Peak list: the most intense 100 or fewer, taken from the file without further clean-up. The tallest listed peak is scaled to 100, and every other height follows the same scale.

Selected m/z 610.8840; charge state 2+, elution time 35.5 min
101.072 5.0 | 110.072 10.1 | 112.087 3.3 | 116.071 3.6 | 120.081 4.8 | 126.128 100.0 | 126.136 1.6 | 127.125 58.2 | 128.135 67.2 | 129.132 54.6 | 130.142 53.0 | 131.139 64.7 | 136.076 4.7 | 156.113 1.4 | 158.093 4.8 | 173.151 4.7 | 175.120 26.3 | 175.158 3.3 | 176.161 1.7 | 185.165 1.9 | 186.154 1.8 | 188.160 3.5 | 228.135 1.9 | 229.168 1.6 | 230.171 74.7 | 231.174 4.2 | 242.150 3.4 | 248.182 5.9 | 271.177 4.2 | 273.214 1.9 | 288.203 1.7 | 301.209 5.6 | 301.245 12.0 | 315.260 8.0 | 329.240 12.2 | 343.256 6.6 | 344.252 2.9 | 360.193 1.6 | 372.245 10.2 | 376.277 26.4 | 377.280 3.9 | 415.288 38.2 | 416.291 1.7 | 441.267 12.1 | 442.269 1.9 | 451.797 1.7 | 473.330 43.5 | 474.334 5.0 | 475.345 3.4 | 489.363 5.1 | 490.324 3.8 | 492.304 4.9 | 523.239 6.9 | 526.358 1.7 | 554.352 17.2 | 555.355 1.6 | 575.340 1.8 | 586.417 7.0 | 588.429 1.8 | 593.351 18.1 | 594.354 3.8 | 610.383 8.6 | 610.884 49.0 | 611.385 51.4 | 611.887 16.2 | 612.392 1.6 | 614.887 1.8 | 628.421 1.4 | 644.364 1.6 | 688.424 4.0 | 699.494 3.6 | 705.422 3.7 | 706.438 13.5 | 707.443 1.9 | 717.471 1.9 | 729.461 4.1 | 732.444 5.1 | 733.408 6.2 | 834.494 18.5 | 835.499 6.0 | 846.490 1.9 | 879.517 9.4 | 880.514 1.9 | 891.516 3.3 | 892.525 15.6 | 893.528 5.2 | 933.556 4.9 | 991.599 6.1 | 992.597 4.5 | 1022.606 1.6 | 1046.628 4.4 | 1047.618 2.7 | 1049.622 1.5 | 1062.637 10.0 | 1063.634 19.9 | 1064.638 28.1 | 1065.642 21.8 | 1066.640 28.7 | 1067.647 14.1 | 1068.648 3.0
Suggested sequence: [TMT6plex]-VYTIQVLR, probability 99%
Mods: a TMT 6/10/11-plex tag on the N-terminus; Formula: C54[13C]4H98N13[15N]O14; Calculated mass: 1219.7491 Da; Precursor mass error: +3.5 ppm; Matched intensity: 63%; Bond coverage: 7 of 7; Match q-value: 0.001; Precursor neutral mass: 1219.753 Da; Cleavage: one end was not made by the enzyme
Explained peaks: tag reporter (126.13); cleaved tag (230.17); tag reporter (128.14); tag reporter (131.14); tag reporter (127.13); tag reporter (129.13); tag reporter (130.14); precursor++ isotope (611.39); precursor++ (610.88); y1 (175.12); b5 (834.49); b3 (593.35); precursor++ 2nd isotope (611.89); y7 (892.53); b4 (706.44); b1 (329.24); a1 (301.25); b5 isotope (835.50); y7 isotope (893.53); imm. Q (101.07); b2 (492.30); b6 (933.56); y1-NH3 (158.09); imm. Y (136.08); b7 (1046.63); y2-NH3 (271.18); cleaved tag isotope (231.17); y6 (729.46); b4-H2O (688.42); b3 isotope (594.35); imm. R-NH3 (112.09); int TIQV (442.27); b4 isotope (707.44); b3-H2O (575.34); y2 (288.20); tag reporter (126.14); precursor++ 3rd isotope (612.39); y5 (628.42)

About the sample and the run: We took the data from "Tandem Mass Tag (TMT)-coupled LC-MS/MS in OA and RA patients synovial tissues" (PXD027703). Sample species: Homo sapiens. Recorded for this sample: run type: fraction series; material: synovial tissue; mixed groups: rheumatoid arthritis pools and osteoarthritis pools; extract: high pH reversed-phase peptide fraction. Proteins were proteolysed with trypsin. Acquired on Q Exactive with HCD.